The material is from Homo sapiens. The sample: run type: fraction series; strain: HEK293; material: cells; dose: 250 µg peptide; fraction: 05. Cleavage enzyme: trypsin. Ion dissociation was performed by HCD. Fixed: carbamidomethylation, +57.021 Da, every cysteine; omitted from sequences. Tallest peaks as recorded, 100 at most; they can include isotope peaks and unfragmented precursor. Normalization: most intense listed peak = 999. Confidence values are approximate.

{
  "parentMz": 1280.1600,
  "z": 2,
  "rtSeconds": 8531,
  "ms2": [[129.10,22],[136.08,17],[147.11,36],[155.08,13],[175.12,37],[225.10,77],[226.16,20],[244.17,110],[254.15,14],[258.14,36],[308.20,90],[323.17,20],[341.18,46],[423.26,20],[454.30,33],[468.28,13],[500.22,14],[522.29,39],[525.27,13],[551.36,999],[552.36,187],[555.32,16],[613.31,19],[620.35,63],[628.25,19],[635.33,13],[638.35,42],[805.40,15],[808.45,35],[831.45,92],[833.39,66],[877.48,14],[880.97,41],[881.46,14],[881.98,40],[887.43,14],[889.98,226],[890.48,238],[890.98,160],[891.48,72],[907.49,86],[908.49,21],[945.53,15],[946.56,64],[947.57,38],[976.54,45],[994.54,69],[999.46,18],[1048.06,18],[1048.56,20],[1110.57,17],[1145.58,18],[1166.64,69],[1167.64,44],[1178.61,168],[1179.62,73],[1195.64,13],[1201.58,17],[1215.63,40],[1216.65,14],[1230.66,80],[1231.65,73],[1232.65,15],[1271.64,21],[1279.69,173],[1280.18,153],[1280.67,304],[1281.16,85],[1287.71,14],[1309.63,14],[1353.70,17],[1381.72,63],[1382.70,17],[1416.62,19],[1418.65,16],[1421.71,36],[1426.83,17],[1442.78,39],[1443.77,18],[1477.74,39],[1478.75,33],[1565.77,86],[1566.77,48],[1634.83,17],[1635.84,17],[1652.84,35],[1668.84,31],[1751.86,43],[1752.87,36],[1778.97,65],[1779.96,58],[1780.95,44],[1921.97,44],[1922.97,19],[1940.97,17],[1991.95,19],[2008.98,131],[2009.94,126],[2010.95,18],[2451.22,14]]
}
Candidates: {"PGVSPSIGLSVGSGWPSSPGSDPPLPK": "very strong"}
Modified residues: none
Error: +1.5 ppm
Matched intensity: 48%
Taxon: Homo sapiens
Observed mass: 2558.305 Da
Residues whose order the peaks leave open: P5-S6, G8-L9, S10-V11, G12-S13, P16-S18, P19-D22, P24-L25
What each peak is: 129.10: y1-H2O | 147.11: y1 | 155.08: b2 | 226.16: a3 | 244.17: y2 | 254.15: b3 | 258.14: int SIG | 308.20: int PPL | 323.17: b4-H2O | 341.18: b4 | 454.30: y4 | 468.28: int PSIGL | 525.27: b6 | 551.36: y5 | 552.36: y5 isotope | 555.32: int PSIGLS | 620.35: b7-H2O | 638.35: b7 | 808.45: b9 | 877.48: b10-H2O | 907.49: y9 | 908.49: y9 isotope | 976.54: b11-H2O | 994.54: b11 | 1167.64: a14 | 1178.61: y12 | 1179.62: y12 isotope | 1195.64: b14 | 1231.65: y26++ | 1271.64: precursor-NH3++ | 1381.72: b15 | 1421.71: y14 | 1634.83: b18-H2O | 1635.84: b18-H2O isotope | 1652.84: b18 | 1751.86: y18 | 1752.87: y18 isotope | 1921.97: y20 | 1922.97: y20 isotope | 2008.98: b22